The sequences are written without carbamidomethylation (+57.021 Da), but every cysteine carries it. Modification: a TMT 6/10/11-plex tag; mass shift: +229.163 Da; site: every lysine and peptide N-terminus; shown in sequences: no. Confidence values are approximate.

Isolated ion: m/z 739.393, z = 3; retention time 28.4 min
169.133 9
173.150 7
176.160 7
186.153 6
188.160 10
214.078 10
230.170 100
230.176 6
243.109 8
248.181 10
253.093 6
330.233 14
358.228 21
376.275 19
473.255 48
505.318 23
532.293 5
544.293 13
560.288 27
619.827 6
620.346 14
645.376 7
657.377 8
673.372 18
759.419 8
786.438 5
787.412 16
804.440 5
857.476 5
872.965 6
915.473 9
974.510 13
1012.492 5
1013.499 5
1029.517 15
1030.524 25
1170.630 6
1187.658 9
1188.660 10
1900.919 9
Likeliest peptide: QDSLNQNPVSQRDEK (0.99)
Modified residues: only the fixed ones; Monoisotopic mass: 2215.1599 Da; Matched intensity: 72%; Bonds covered: 10 of 14; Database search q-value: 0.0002; Protein's organism: Mus musculus; Residues whose order the peaks leave open: P8-R12
Matched peaks:
- intact tag, 230.170
- b_2, 473.255
- b_3, 560.288
- y_2, 505.318
- b_1, 358.228
- y_1, 376.275
- b_4, 673.372
- b_5, 787.412
- b_7, 1029.517
- a_1, 330.233
- y_3, 620.346
- y_6-NH3, 974.510
- y_8 M+1, 1188.660
- y_8, 1187.658
- b_6, 915.473
- internal NQ, 243.109
- y_4-NH3, 759.419
- a_4, 645.376
- y_8-NH3, 1170.630
- a_3, 532.293
- b_7-NH3 M+1, 1013.499
- b_7-NH3, 1012.492

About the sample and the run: This one is from Mus musculus. Conditions of this sample: run type: fraction series; material: hippocampus; time: 12 months of age; extract: RIPA-insoluble fraction (8 M urea, 2% SDS); tmt mix: wild type and N40K transgenic; fraction: 28. Digestion was done with trypsin. Peptides were fragmented with HCD and the spectra were recorded on Q Exactive HF.